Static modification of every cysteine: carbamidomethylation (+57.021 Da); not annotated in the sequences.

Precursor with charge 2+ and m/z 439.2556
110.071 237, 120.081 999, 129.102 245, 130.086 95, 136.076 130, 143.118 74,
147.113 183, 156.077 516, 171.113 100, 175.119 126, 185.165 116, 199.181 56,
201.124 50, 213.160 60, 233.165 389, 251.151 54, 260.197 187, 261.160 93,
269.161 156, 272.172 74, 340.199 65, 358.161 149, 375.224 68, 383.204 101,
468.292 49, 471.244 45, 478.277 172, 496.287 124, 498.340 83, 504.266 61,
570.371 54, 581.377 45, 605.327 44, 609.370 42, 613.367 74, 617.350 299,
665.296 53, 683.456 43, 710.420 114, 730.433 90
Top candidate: FLLEDLK
ID confidence: secure
Molecular formula: C42H68N8O12
Theoretical neutral mass: 876.4957 Da
Mass error: +1.1 ppm
Share of listed intensity explained: 51%
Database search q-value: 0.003
Precursor neutral mass: 876.497 Da
Stretches of unproven order: none
Explained peaks: 120.081 (Imm-F) | 129.102 (y1-H2O) | 130.086 (y1-NH3) | 147.113 (y1) | 233.165 (a2) | 260.197 (y2) | 261.160 (b2) | 358.161 (int. LED) | 375.224 (y3) | 471.244 (int. LLED) | 504.266 (y4) | 617.350 (y5) | 730.433 (y6)

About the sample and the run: The enzyme used for digestion was trypsin. Mass spectrometer: Orbitrap Exploris 480. Fragmentation method: HCD.